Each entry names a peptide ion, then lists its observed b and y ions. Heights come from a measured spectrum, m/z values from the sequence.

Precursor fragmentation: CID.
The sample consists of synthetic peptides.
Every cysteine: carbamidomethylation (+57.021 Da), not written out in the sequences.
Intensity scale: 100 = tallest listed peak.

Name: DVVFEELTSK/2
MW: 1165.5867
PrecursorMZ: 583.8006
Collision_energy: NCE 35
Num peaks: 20
215.103 34 b2
234.145 8 y2
289.163 1 y5++
314.171 33 b3
335.193 20 y3
427.219 1 y7++
448.277 7 y4
461.239 11 b4
476.753 33 y8++
526.287 1 y9++
577.319 10 y5
590.282 3 b5
706.362 31 y6
719.325 7 b6
832.409 20 b7
853.430 100 y7
933.456 13 b8
952.499 80 y8
1020.488 2 b9
1051.567 1 y9

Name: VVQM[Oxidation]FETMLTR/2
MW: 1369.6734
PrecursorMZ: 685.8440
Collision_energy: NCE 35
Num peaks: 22
199.144 1 b2
276.167 12 y2
311.173 1 y5++
327.203 9 b3
389.251 16 y3
449.229 1 y7++
474.238 7 b4
520.291 10 y4
586.776 100 y9++
621.307 30 b5
621.339 30 y5
636.310 15 y10++
750.349 24 b6
750.381 24 y6
851.397 5 b7
897.450 20 y7
982.437 11 b8
1044.485 34 y8
1095.521 14 b9
1172.544 15 y9
1196.569 9 b10
1271.612 1 y10

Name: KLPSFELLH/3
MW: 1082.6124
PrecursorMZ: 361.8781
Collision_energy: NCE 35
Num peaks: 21
156.077 16 y1
170.123 1 b3++
191.626 3 y3++
213.639 2 b4++
242.186 9 b2
256.147 13 y4++
269.161 16 y2
287.173 11 b5++
329.682 19 y5++
339.239 5 b3
351.695 100 b6++
373.198 2 y6++
382.245 82 y3
408.237 40 b7++
421.724 23 y7++
426.271 30 b4
464.779 4 b8++
511.287 71 y4
573.340 20 b5
658.356 2 y5
702.382 6 b6

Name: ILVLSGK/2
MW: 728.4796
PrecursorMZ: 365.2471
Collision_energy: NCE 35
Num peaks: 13
202.629 1 y4++
204.134 1 y2
227.175 70 b2
252.163 1 y5++
291.166 7 y3
308.705 1 y6++
326.244 12 b3
404.250 28 y4
439.328 2 b4
503.319 100 y5
526.360 1 b5
583.381 1 b6
616.403 21 y6

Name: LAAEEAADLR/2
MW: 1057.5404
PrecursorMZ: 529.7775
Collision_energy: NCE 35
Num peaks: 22
175.119 3 y1
185.128 23 b2
256.166 11 b3
273.156 1 y5++
288.203 54 y2
337.677 1 y6++
385.208 22 b4
402.198 1 y7++
403.230 26 y3
437.717 31 y8++
473.235 5 y9++
474.267 38 y4
514.251 22 b5
545.304 50 y5
585.288 19 b6
656.325 17 b7
674.347 60 y6
771.352 40 b8
803.389 37 y7
874.427 100 y8
884.436 8 b9
945.464 11 y9

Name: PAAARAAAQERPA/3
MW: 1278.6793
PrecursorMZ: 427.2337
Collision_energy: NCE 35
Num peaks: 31
169.097 9 b2
172.108 1 y3++
187.108 2 y2
234.140 1 b5++
236.629 1 y4++
240.134 1 b3
269.658 1 b6++
300.659 1 y5++
305.177 4 b7++
311.171 1 b4
336.177 1 y6++
340.696 3 b8++
343.209 2 y3
371.696 1 y7++
404.725 3 b9++
469.246 1 b10++
472.251 4 y4
485.265 2 y9++
520.783 12 y10++
547.297 5 b11++
556.302 100 y11++
591.821 84 y12++
595.823 1 b12++
600.310 3 y5
609.347 2 b7
671.347 2 y6
680.384 2 b8
742.384 1 y7
808.442 1 b9
813.421 1 y8
937.485 1 b10

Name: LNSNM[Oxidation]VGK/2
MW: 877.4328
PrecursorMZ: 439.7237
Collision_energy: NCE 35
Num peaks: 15
147.113 5 y1
204.134 19 y2
228.134 36 b2
303.203 11 y3
315.166 5 b3
326.160 2 y6++
383.182 21 y7++
429.209 10 b4
450.238 5 y4
564.281 12 y5
576.245 7 b5
651.313 100 y6
675.313 4 b6
732.334 2 b7
765.356 22 y7

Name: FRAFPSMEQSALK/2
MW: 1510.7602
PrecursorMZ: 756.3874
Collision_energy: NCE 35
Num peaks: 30
260.197 20 y2
304.177 20 b2
331.234 15 y3
338.187 15 y6++
375.214 11 b3
418.266 22 y4
419.207 7 b7++
447.223 15 y8++
522.282 58 b4
546.325 50 y5
569.284 11 y10++
591.274 59 b10++
619.335 13 b5
626.793 36 b11++
675.367 45 y6
682.853 37 y12++
683.335 57 b12++
706.367 53 b6
806.408 23 y7
837.408 32 b7
893.440 13 y8
966.450 90 b8
990.492 80 y9
1094.509 48 b9
1137.561 18 y10
1181.541 27 b10
1208.598 26 y11
1252.578 100 b11
1364.699 13 y12
1365.662 89 b12

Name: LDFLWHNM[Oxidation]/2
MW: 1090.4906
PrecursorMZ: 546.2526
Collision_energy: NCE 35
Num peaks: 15
166.053 2 y1
229.118 23 b2
280.096 8 y2
302.121 1 y4++
376.187 43 b3
417.155 38 y3
432.197 32 y6++
489.271 38 b4
603.234 100 y4
675.350 18 b5
716.318 32 y5
812.409 11 b6
863.387 61 y6
926.452 7 b7
978.414 7 y7